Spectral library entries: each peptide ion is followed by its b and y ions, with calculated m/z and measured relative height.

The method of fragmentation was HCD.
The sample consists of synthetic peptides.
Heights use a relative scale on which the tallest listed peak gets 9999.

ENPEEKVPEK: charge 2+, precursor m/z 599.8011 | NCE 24
147.113=860 = y1
244.093=2418 = b2
276.155=189 = y2
373.208=2815 = y3
470.188=133 = b4
472.277=771 = y4
478.258=9999 = y8^2
526.748=223 = b9^2
535.280=1849 = y9^2
729.414=585 = y6
826.394=1042 = b7
858.457=282 = y7
955.509=3625 = y8
1052.490=401 = b9

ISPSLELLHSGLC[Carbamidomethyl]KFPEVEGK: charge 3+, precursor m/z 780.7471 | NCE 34
147.113=4008 = y1
201.123=6547 = b2
204.134=3459 = y2
298.176=1322 = b3
333.177=2070 = y3
432.245=2341 = y4
658.341=9999 = y6
675.840=1180 = y12^2
744.369=4265 = y13^2
800.911=3215 = y14^2
805.409=4274 = y7
857.453=2849 = y15^2
921.975=3471 = y16^2
933.504=2086 = y8
978.517=3789 = y17^2
1022.033=3921 = y18^2
1070.559=2697 = y19^2
1093.535=1957 = y9
1263.640=1841 = y11
1350.672=2173 = y12

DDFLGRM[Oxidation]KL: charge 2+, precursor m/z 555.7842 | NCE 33
132.102=8178 = y1
231.061=6650 = b2
260.197=2347 = y2
310.681=823 = y5^2
367.223=2846 = y6^2
378.130=4401 = b3
407.232=933 = y3
440.757=7890 = y7^2
490.237=1632 = b8^2
498.271=4333 = y8^2
563.333=454 = y4
620.355=9999 = y5
704.336=492 = b6
733.439=7826 = y6
880.507=1539 = y7

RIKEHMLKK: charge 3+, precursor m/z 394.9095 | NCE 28
147.113=5439 = y1
270.192=2026 = b2
275.208=2027 = y2
328.699=4004 = y5^2
332.698=9999 = b5^2
398.218=6069 = b6^2
454.760=9579 = b7^2
518.808=5786 = b8^2
519.332=4787 = y4
527.330=2536 = b4
795.429=2292 = b6
908.513=2578 = b7

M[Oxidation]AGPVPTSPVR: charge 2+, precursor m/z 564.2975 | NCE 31
175.119=735 = y1
219.080=4262 = b2
276.101=1448 = b3
328.690=774 = y6^2
371.240=491 = y3
373.154=163 = b4
426.751=229 = y8^2
455.261=140 = y9^2
458.272=360 = y4
472.222=1427 = b5
559.320=335 = y5
656.373=9999 = y6
670.323=179 = b7
755.441=254 = y7
852.494=3332 = y8
909.515=3037 = y9
980.552=542 = y10

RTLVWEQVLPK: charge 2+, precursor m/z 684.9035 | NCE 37
147.113=2678 = y1
244.166=9999 = y2
258.156=127 = b2
328.698=428 = b5^2
357.250=933 = y3
371.240=246 = b3
393.219=965 = b6^2
456.318=89 = y4
457.248=275 = b7^2
470.309=2373 = b4
506.782=193 = b8^2
584.377=69 = y5
656.388=2661 = b5
785.430=3762 = b6
899.499=52 = y7
913.489=6176 = b7
1012.557=4191 = b8
1125.641=2607 = b9

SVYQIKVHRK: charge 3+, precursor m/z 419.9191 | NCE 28
147.113=125 = y1
187.108=887 = b2
220.640=27 = y3^2
270.174=23 = y4^2
303.214=154 = y2
334.222=157 = y5^2
350.171=29 = b3
390.764=771 = y6^2
440.273=587 = y3
454.793=638 = y7^2
478.230=32 = b4
536.325=9999 = y8^2
539.341=1041 = y4
556.322=37 = b9^2
585.859=589 = y9^2
667.436=1099 = y5
780.520=1060 = y6
908.579=66 = y7

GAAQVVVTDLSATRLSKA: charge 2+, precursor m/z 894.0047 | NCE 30
129.066=771 = b2
200.103=7582 = b3
218.150=1183 = y2
305.182=939 = y3
328.162=7358 = b4
418.266=464 = y4
427.230=8730 = b5
526.298=5551 = b6
574.367=861 = y5
581.825=163 = y11^2
625.367=2394 = b7
631.359=189 = y12^2
675.415=1161 = y6
680.893=823 = y13^2
726.414=651 = b8
730.428=1207 = y14^2
746.452=1902 = y7
785.433=383 = b16^2
794.457=747 = y15^2
829.975=815 = y16^2
833.484=3796 = y8
841.441=467 = b9
946.568=4565 = y9
954.525=280 = b10
1061.595=3208 = y10
1162.643=9262 = y11
1261.711=9999 = y12
1360.779=8227 = y13
1369.743=208 = b14
1459.848=2215 = y14
1482.828=303 = b15
1569.859=292 = b16

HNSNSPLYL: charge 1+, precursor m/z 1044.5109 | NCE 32
252.109=9999 = b2
295.165=1189 = y2
339.141=1999 = b3
453.184=2445 = b4
505.302=3340 = y4
540.216=7738 = b5
637.269=503 = b6
750.353=4196 = b7
913.416=3371 = b8

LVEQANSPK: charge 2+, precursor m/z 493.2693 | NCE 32
147.113=280 = y1
213.160=3195 = b2
244.166=1111 = y2
331.198=828 = y3
342.202=410 = b3
387.193=195 = y7^2
445.241=722 = y4
516.278=2095 = y5
644.336=2230 = y6
773.379=9999 = y7
872.447=1699 = y8

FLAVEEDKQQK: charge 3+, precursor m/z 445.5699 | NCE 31
147.113=1485 = y1
261.160=2012 = b2
266.166=175 = y4^2
275.171=559 = y2
323.680=297 = y5^2
332.197=328 = b3
388.201=360 = y6^2
403.230=478 = y3
452.722=2712 = y7^2
502.256=3254 = y8^2
531.325=1022 = y4
537.775=9999 = y9^2
594.317=2727 = y10^2
646.352=1346 = y5
689.350=117 = b6
775.394=2251 = y6
904.437=4399 = y7
1003.505=621 = y8

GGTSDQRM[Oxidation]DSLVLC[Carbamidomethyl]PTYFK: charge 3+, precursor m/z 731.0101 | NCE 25
115.050=72 = b2
147.113=327 = y1
216.098=444 = b3
294.181=568 = y2
303.130=158 = b4
328.176=109 = y5^2
408.191=1054 = y6^2
418.157=228 = b5
457.245=640 = y3
464.733=1092 = y7^2
482.693=387 = b9^2
514.268=451 = y8^2
526.209=1709 = b10^2
546.215=74 = b6
558.292=275 = y4
570.810=123 = y9^2
582.751=2644 = b11^2
632.285=1997 = b12^2
655.345=6435 = y5
688.827=563 = b13^2
702.317=297 = b7
768.843=320 = b14^2
815.376=7226 = y6
817.369=395 = b15^2
823.407=460 = y13^2
849.352=172 = b8
887.437=643 = y14^2
928.460=9999 = y7
944.950=811 = y15^2
964.379=464 = b9
988.466=1155 = y16^2
1027.528=4770 = y8
1038.990=148 = y17^2
1051.411=1106 = b10
1140.612=1039 = y9
1164.495=2800 = b11
1227.644=291 = y10
1263.563=1332 = b12
1342.671=90 = y11
1376.647=382 = b13
1536.678=83 = b14